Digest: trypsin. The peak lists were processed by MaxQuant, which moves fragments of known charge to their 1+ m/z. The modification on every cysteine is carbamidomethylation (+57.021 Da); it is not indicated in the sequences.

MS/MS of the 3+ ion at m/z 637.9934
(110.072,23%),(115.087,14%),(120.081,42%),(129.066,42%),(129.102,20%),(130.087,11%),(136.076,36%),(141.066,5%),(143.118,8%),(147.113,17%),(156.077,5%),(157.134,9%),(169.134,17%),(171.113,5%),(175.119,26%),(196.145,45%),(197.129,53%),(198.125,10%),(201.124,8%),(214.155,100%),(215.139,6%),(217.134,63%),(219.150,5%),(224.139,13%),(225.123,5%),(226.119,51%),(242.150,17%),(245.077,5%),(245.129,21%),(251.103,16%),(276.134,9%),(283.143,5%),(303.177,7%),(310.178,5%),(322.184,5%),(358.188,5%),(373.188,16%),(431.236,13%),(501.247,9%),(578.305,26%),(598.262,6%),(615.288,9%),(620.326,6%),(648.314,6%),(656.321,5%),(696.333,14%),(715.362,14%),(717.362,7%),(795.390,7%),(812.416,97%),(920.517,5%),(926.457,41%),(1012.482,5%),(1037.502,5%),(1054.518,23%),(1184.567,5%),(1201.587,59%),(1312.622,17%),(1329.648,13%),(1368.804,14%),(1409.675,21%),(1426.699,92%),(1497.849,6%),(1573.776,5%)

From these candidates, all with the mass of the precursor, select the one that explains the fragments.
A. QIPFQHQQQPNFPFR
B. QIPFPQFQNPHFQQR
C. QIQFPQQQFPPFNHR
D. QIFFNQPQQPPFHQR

Answer: B (QIPFPQFQNPHFQQR).

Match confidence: 99%
Identified fragments: imm. H at 110.072, imm. F at 120.081, y1 at 175.119, PQ-CO internal at 198.125, a2 at 214.155, PF-CO internal at 217.134, b2-H2O at 224.139, b2-NH3 at 225.123, PQ internal at 226.119, b2 at 242.150, PF internal at 245.129, QF internal at 276.134, y2 at 303.177, y5++ at 358.188, FPQ internal at 373.188, y3 at 431.236, PQFQ internal at 501.247, y4 at 578.305, PQFQN internal at 615.288, y5 at 715.362, y6-NH3 at 795.390, y6 at 812.416, y7 at 926.457, y8 at 1054.518, y9-NH3 at 1184.567, y9 at 1201.587, y10-NH3 at 1312.622, y10 at 1329.648, y11-NH3 at 1409.675, y11 at 1426.699, y12 at 1573.776